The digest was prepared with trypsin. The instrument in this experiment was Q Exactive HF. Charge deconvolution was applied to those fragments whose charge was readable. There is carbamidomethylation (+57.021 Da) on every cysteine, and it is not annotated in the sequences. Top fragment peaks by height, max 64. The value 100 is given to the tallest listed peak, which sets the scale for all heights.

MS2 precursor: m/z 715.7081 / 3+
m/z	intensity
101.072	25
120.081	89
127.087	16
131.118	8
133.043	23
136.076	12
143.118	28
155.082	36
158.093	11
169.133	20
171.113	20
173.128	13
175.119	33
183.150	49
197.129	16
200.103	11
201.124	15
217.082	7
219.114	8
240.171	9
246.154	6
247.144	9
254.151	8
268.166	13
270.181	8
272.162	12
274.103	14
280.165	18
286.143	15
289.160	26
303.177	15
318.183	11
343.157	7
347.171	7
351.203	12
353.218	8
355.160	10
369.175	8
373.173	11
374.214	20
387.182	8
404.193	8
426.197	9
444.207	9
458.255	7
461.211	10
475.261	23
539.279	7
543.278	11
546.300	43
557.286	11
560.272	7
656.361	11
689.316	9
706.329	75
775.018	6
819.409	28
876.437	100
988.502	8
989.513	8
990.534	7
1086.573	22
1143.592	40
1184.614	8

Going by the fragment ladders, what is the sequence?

The precursor appears at m/z 715.7081 with charge 3+; its neutral mass is 2144.102 Da.

y series | from C-terminus | start H2O + H+ (19.018):
y1 175.119: +156.101 = R
y2 246.154: +71.035 = A
y3 303.177: +57.023 = G
y4 374.214: +71.037 = A
y5 475.261: +101.047 = T
y6 546.300: +71.039 = A
y7 706.329: +160.029 = C(+57.02)
y8 819.409: +113.080 = L/I
y9 876.437: +57.028 = G
y10 989.513: +113.076 = L/I
y11 1086.573: +97.060 = P
y12 1143.592: +57.019 = G
Intact peptide (MH+) less the final y ion: 1001.52 = residues left unassigned

b series, N-terminal end first, starting from the mass of a proton (1.007):
b2 171.113: +170.106 = a gap (could be A + V, or G + L/I, in either order)
b3 286.143: +115.030 = D
b4 387.182: +101.039 = T
b6 557.286: +170.104 = a gap (could be A + V, or G + L/I, in either order)
b7 656.361: +99.075 = V

b 656.361 plus y 1143.592 differs from the neutral mass plus two protons by 346.16 = residues left unassigned

Combined: [170.106 Da]DT[170.104 Da]V[346.16 Da]GPLGLCATAGAR. These steps give only the mass of each gap. I and L are not distinguished.

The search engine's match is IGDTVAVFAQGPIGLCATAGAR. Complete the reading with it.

Gap 170.106 -> IG (170.106)
Gap 170.104 -> VA (170.106)
Gap 346.16 -> FAQ (346.164)
Calculated mass 2144.105 Da; observed 2144.102 Da.

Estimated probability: 99%
Fragment matches:
ion	m/z
immonium Q	101.072
immonium F	120.081
internal GP-CO	127.087
immonium C(cam)	133.043
a2	143.118
internal GP	155.082
y1-NH3	158.093
b2	171.113
internal TV-CO	173.128
y1	175.119
internal AQ	200.103
internal TV	201.124
internal DT	217.082
internal FA	219.114
y2	246.154
internal VF	247.144
internal TVA-H2O	254.151
internal GPI	268.166
internal VAV	270.181
internal TVA	272.162
internal GDT	274.103
b3	286.143
y3	303.177
internal AVF	318.183
internal FAQ	347.171
b4-H2O	369.175
internal GDTV	373.173
y4	374.214
b4	387.182
internal FAQG	404.193
y5	475.261
b6-H2O	539.279
y6	546.300
b6	557.286
b7	656.361
y7	706.329
y8	819.409
y9	876.437
y10	989.513
y11	1086.573
y12	1143.592